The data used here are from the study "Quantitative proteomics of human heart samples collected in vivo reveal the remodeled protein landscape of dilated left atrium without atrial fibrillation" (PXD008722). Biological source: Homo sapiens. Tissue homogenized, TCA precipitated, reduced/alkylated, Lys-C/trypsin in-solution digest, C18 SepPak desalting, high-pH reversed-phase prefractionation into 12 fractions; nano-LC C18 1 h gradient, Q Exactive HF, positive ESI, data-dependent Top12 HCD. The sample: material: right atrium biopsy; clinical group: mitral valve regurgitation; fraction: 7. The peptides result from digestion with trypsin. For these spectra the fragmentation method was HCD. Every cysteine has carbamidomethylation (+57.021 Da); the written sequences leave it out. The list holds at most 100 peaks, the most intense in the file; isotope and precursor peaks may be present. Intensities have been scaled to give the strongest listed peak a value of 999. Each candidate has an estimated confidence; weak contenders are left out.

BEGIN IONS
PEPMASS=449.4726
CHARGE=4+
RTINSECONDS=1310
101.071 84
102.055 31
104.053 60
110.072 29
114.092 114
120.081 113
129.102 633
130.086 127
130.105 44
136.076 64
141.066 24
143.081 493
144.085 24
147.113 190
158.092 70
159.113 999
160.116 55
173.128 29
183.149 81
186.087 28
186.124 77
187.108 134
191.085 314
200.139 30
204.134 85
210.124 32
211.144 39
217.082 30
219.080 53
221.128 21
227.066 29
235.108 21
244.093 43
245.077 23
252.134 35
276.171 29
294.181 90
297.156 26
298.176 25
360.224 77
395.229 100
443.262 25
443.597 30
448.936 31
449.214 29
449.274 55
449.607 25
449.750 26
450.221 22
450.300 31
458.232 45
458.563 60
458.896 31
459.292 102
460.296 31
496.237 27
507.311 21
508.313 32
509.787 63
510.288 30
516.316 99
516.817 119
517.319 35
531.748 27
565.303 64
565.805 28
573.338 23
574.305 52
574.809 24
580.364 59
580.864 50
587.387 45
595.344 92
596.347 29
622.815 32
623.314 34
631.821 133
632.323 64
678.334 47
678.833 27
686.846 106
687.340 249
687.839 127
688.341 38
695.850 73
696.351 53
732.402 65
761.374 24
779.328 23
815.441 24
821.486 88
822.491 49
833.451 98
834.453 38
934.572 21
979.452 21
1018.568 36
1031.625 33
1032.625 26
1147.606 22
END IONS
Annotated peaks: 101.071 -> imm Q, 102.055 -> imm E, 104.053 -> imm M, 110.072 -> imm H, 120.081 -> imm F, 129.102 -> y1-H2O, 130.086 -> y1-NH3, 130.105 -> y1-H2O isotope, 147.113 -> y1, 159.113 -> a2, 160.116 -> a2 isotope, 186.124 -> internal GK, 187.108 -> b2, 191.085 -> internal SM-CO, 217.082 -> internal DE-CO, 219.080 -> internal SM, 227.066 -> internal DE-H2O, 244.093 -> internal QD, 245.077 -> internal DE, 276.171 -> y2-H2O, 294.181 -> y2, 298.176 -> y5 2+, 395.229 -> y3, 508.313 -> y4, 509.787 -> y9 2+, 510.288 -> y9 2+ isotope, 565.303 -> y10-H2O 2+, 565.805 -> y10-H2O 2+ isotope, 574.305 -> y10 2+, 574.809 -> y10 2+ isotope, 595.344 -> y5, 596.347 -> y5 isotope, 622.815 -> y11-H2O 2+, 623.314 -> y11-NH3 2+, 631.821 -> y11 2+, 632.323 -> y11 2+ isotope, 686.846 -> y12-H2O 2+, 687.340 -> y12-NH3 2+, 687.839 -> y12-NH3 2+ isotope, 688.341 -> y12-NH3 2+ 2nd isotope, 695.850 -> y12 2+, 696.351 -> y12 2+ isotope, 732.402 -> y6, 761.374 -> y13 2+, 815.441 -> y7-H2O, 833.451 -> y7, 834.453 -> y7 isotope, 1018.568 -> y9, 1147.606 -> y10
Candidates:
1. SVSMQDEGKTHSITFK 0.99
Modifications: none | Calculated monoisotopic mass: 1793.8618 Da | Protein match: Titin (TTN, Q8WZ42) | Location: 12900-12915 | Organism: Homo sapiens | Neutral mass: 1793.861 Da | Stretches of unproven order: S1-V2, G8-K9